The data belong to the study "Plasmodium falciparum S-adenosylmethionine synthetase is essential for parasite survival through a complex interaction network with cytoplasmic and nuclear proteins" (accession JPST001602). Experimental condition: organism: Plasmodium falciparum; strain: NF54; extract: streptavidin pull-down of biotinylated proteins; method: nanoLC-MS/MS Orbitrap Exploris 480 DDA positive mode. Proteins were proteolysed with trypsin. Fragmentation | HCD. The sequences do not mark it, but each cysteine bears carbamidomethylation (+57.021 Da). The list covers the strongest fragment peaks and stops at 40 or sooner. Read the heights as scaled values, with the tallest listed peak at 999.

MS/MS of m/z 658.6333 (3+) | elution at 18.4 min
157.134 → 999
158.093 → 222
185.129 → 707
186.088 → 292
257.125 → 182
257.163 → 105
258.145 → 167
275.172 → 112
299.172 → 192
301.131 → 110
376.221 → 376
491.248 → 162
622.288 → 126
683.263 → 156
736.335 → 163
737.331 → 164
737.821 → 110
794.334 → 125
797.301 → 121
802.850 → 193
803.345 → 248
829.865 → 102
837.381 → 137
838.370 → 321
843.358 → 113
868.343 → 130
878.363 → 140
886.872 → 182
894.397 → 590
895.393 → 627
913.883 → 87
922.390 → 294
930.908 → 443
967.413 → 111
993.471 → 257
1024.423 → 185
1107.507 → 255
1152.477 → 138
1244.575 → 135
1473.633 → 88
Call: IANAMNDHNVGTNMDTQK (99%)
Modified residues: none; Molecular formula: C78H128N26O30S2; Theoretical neutral mass: 1972.8731 Da; Bonds covered: 15 of 17
Explained peaks:
157.134: a2
158.093: AN-CO internal
185.129: b2
186.088: AN internal
257.125: ANA internal
257.163: y2-H2O
258.145: y2-NH3
275.172: y2
299.172: b3
376.221: y3
491.248: y4
622.288: y5
736.335: y6
737.331: y13^2
794.334: y14-NH3^2
802.850: y14^2
803.345: y14^2 iso1
829.865: y15-NH3^2
837.381: y7
838.370: y15^2
886.872: y16-NH3^2
894.397: y8
895.393: y16^2
922.390: y17-NH3^2
930.908: y17^2
993.471: y9
1107.507: y10
1244.575: y11
1473.633: y13